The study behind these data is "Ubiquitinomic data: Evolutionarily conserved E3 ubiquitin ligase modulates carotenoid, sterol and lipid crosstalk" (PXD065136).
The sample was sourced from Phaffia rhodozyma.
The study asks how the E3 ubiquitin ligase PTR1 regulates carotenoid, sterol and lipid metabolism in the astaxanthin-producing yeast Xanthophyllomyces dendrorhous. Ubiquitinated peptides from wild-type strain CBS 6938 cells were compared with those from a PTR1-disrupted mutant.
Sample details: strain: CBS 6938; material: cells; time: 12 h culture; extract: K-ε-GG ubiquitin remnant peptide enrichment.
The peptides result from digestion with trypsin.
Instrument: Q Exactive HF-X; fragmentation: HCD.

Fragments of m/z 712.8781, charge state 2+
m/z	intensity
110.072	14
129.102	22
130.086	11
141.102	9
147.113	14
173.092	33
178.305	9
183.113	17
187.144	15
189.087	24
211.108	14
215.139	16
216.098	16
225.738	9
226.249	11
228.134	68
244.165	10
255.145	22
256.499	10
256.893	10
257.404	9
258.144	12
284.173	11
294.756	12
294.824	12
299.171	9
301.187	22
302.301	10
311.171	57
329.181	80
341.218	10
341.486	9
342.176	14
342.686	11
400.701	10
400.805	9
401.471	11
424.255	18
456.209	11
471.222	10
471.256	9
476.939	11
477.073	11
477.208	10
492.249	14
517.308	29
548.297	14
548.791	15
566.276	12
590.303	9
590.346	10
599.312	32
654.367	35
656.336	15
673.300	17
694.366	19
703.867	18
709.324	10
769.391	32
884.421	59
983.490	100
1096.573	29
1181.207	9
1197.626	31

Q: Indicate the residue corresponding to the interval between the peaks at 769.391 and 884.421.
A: They sit 115.030 apart, and that matches aspartate (D) (residue mass 115.027).

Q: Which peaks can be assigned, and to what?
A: y1 147.113; y3 517.308; y4 654.367; y5 769.391; y6 884.421; y7 983.490; y7²⁺ 492.249; y8 1096.573; y8²⁺ 548.791; y9 1197.626; y9²⁺ 599.312; y10²⁺ 656.336; b2 228.134; b3 329.181; y1-H2O 129.102; y1-NH3 130.086; y2-NH3 258.144; b2-NH3 211.108; b3-H2O 311.171; b4-H2O 424.255; a3 301.187; p-H2O²⁺ 703.867; TI-CO internal 187.144; TI internal 215.139; NT internal 216.098; immonium H 110.072

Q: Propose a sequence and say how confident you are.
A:
1) LNTIVDDHK(+114.04)QK [99%]

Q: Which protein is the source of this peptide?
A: Uncharacterized conserved protein (A0A0F7SU80), residues 327 to 337.

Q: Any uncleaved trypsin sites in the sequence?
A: None present.

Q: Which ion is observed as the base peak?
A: Peak m/z 983.490 -> y7: the last 7 residues (VDDHKQK), charge 1+.

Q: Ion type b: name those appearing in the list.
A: b2 and b3.